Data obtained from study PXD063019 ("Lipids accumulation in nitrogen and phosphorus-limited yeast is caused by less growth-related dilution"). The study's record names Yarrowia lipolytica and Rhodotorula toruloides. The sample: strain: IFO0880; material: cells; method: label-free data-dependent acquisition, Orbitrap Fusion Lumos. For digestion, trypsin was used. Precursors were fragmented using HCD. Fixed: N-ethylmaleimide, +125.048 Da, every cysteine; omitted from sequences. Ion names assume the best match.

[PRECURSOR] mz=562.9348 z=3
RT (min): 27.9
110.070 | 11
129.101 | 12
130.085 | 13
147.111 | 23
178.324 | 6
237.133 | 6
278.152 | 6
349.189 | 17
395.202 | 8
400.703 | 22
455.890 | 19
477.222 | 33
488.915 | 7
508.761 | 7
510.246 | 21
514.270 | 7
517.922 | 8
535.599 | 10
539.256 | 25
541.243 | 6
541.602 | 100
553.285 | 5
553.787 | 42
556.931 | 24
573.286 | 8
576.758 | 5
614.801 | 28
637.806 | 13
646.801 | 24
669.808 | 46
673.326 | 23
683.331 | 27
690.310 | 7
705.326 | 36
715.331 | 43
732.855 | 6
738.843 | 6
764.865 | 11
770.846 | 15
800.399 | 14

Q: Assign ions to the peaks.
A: y1 = 147.111 | y2 = 278.152 | y3 = 349.189 | y6 = 690.310 | y9 2+ = 508.761 | y10 2+ = 573.286 | y11 2+ = 646.801 | y12 2+ = 715.331 | y12 3+ = 477.222 | y13 2+ = 764.865 | y13 3+ = 510.246 | b4 = 395.202 | b12 2+ = 669.808 | b13 2+ = 705.326 | b14 2+ = 770.846 | y1-H2O = 129.101 | y1-NH3 = 130.085 | y11-CH4SO 2+ = 614.801 | y12-CH4SO 2+ = 683.331 | b10-NH3 2+ = 539.256 | prec-CH4SO 3+ = 541.602 | prec-H2O 3+ = 556.931 | int VH = 237.133 | immonium H = 110.070

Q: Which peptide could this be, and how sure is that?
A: ASVHM[Oxidation]ELGRPEDAMK (near certain, 99%)